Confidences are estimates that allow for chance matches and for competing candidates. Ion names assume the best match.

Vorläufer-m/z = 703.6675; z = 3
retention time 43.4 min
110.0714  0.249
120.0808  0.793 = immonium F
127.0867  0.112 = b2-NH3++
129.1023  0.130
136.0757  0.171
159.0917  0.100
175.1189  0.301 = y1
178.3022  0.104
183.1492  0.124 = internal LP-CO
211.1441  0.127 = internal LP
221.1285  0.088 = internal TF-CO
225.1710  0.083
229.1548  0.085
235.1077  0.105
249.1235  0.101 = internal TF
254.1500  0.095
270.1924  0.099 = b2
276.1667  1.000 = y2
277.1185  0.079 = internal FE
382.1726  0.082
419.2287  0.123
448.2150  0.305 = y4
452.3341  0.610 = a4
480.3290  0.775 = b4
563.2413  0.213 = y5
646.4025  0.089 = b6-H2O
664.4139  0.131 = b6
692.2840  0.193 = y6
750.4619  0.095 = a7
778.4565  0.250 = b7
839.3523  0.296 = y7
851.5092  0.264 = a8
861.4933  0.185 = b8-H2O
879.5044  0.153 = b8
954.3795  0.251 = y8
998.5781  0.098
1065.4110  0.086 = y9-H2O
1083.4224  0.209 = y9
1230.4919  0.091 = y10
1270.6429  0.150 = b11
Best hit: RLPIPSNTFEDFEDGDTR [very strong, 99%]
Modifications: none; Error: -0.2 ppm; Taxon: Scylla paramamosain; Termini: one end was not made by the enzyme

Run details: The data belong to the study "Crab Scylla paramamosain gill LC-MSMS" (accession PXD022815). Organism(s): Scylla paramamosain. The digest was prepared with trypsin. The instrument was Orbitrap Fusion Lumos, and the fragmentation method was HCD.